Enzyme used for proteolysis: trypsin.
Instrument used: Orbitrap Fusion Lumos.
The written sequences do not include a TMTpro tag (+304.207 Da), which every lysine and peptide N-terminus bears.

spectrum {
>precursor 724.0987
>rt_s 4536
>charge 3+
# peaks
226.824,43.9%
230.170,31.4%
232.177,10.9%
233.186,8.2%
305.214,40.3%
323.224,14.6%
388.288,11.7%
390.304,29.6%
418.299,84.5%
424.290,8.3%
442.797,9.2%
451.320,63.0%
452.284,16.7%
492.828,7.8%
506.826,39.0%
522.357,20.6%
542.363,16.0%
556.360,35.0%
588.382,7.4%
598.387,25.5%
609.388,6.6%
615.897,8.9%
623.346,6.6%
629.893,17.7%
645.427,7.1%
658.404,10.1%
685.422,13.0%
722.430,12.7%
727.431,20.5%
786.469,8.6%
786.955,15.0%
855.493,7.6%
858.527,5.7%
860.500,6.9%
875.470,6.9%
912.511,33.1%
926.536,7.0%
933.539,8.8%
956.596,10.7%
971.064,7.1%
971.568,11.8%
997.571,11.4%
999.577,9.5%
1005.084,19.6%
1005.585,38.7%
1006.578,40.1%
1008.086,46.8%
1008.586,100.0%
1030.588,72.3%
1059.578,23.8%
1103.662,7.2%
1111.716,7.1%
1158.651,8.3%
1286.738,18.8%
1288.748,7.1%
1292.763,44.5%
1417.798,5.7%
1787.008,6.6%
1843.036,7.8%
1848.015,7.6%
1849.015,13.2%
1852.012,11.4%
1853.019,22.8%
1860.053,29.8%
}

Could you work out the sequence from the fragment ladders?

Precursor m/z 724.0987, charge 3+, neutral mass 2169.274 Da.

From a start of water plus a proton (19.018), the y ions read from the C-terminal end:
y1 451.320: +432.302 = K(+304.21)
y2 598.387: +147.067 = F
y3 727.431: +129.044 = E
y4 855.493: +128.062 = Q
y5 912.511: +57.018 = G
y6 1059.578: +147.067 = F
y7 1158.651: +99.073 = V
Final y -> MH+: 1011.63 = a gap, not read here

b ladder, starting at 1.007 for a proton, read from the N-terminus:
b1 452.284: +451.277 = F with the terminal +304.21
b? 1111.716: +659.432 = a gap, not read here

Across the two ladders, b 452.284 to the complement of y 1158.651: 560.35 = a gap (could be K(+304.21) + Q, in either order)

Sequence with mass gaps: F<gap 560.35>VFGQEFK.

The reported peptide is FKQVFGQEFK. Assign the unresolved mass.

Gap 560.35 -> K[TMTpro]Q (560.361)
Peptide mass: 2169.277 Da (calculated).

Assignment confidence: almost certain
Fragment annotation: y1 at 451.320, cleaved tag at 305.214, b3++ at 506.826, b4++ at 556.360, y5 at 912.511, y2 at 598.387, y6 at 1059.578, y3 at 727.431, b5++ at 629.893, b1 at 452.284, b8++ at 786.955, b7++ at 722.430, b6++ at 658.404, b2++ at 442.797, y7 at 1158.651, a1 at 424.290, y4 at 855.493, b4 at 1111.716